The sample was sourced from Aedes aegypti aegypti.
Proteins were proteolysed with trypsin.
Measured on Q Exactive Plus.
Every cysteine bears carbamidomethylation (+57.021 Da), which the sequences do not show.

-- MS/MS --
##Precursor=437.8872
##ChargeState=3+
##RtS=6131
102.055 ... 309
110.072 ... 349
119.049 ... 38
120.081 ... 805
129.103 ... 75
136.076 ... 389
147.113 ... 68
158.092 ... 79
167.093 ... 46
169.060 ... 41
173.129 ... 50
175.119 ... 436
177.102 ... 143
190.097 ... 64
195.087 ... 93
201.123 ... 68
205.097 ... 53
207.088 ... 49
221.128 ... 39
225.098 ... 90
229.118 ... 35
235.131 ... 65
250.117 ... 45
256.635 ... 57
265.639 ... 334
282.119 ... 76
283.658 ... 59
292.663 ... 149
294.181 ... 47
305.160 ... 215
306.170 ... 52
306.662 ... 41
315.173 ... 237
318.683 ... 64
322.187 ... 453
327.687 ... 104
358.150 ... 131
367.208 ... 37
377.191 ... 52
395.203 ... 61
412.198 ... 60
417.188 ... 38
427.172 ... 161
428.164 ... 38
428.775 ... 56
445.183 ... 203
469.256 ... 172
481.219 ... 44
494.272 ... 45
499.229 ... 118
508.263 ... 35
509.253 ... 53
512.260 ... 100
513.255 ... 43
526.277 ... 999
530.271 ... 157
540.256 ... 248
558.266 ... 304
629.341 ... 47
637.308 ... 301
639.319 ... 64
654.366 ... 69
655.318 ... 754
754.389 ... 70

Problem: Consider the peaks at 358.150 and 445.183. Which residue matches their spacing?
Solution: Difference 87.033, in line with serine (S) (residue mass 87.032).

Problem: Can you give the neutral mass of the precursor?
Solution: A neutral mass of 1310.640 Da follows from (m/z − 1.00728) × 3.

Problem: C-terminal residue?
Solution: Arginine (R)

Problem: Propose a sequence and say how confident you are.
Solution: YGHSLVEGFFR (99%)

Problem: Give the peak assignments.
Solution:
102.06 → imm(E)
110.07 → imm(H)
120.08 → imm(F)
136.08 → imm(Y)
158.09 → y1-NH3
167.09 → GH-CO internal
173.13 → SL-CO internal
175.12 → y1
177.10 → GF-CO internal
195.09 → GH internal
201.12 → SL internal
205.10 → GF internal
207.09 → HS-H2O internal
225.10 → HS internal
229.12 → VE internal
235.13 → y3++
282.12 → GHS internal
305.16 → y2-NH3
322.19 → y2
358.15 → b3
395.20 → GHSL internal
417.19 → a4
427.17 → b4-H2O
445.18 → b4
469.26 → y3
508.26 → y4-H2O
509.25 → y4-NH3
526.28 → y4
530.27 → a5
540.26 → b5-H2O
558.27 → b5
637.31 → y5-H2O
639.32 → b6-H2O
655.32 → y5
754.39 → y6

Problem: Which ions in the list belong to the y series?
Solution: y1, y2, y3, y4, y5 and y6.